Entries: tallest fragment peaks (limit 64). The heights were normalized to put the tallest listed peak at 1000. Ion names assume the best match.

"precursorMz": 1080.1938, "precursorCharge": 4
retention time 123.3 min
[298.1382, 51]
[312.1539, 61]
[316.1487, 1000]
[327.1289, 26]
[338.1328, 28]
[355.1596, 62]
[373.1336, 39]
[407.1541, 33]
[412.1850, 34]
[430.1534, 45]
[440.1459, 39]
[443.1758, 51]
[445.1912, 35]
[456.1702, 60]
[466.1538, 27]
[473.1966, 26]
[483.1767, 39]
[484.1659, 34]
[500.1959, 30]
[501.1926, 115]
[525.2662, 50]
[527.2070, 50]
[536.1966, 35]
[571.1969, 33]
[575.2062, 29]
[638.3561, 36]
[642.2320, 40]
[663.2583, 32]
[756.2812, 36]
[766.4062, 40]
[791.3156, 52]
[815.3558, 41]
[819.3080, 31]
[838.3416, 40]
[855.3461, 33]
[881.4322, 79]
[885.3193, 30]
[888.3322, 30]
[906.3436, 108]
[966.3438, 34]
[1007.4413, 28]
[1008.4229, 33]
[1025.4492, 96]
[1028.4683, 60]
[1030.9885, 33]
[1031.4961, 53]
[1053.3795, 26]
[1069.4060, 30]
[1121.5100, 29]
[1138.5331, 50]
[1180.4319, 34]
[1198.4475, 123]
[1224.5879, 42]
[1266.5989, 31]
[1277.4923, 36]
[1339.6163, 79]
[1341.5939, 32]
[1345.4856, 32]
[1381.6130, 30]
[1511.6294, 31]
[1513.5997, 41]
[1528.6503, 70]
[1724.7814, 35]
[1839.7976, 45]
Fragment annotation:
* 298.1382 = y3-H2O
* 312.1539 = int(PVD)
* 316.1487 = y3
* 327.1289 = int(PDN)
* 355.1596 = int(PQE)
* 373.1336 = b3
* 407.1541 = int(YQD)
* 430.1534 = b4
* 440.1459 = int(YEM(+15.99))
* 443.1758 = int(PSEE)
* 445.1912 = y4
* 456.1702 = int(PDNE)
* 473.1966 = a5
* 483.1767 = b5-H2O
* 484.1659 = b5-NH3
* 500.1959 = int(PSEEG)
* 501.1926 = b5
* 525.2662 = int(PQEGI)
* 527.2070 = int(PDNEA)
* 536.1966 = int(QDYE)
* 663.2583 = int(PSEEGY)
* 855.3461 = b8
* 1007.4413 = b10-H2O
* 1008.4229 = b10-NH3
* 1025.4492 = b10
* 1121.5100 = b11-NH3
* 1138.5331 = b11
* 1266.5989 = b12
* 1381.6130 = b13
* 1511.6294 = b14-NH3
* 1513.5997 = y13
* 1528.6503 = b14
* 1724.7814 = b16
* 1839.7976 = b17
Top candidate: NEEGAPQEGILQDM(+15.99)PVDPDNEAYEM(+15.99)PSEEGYQDYEPEA (0.90)
Modified residues: oxidation on M14 and oxidation on M25
Elemental formula: C181H261N43O76S2
Error: +3.2 ppm
Explained intensity: 65%
Cleavages seen: 14 of 37
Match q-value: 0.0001
Source protein: Alpha-synuclein (SNCA, P61143)
Position in protein: 103-140
Neutral mass: 4316.746 Da

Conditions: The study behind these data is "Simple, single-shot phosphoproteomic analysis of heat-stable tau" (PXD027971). Species listed for the study: Macaca mulatta and Rattus norvegicus. Sample conditions: material: dorsolateral prefrontal cortex; time: 7 years of age; age group: young; extract: heat-stable fraction, TiO2 phosphopeptide enrichment. Proteins were subjected to digestion with trypsin. The mass spectrometer was Q Exactive.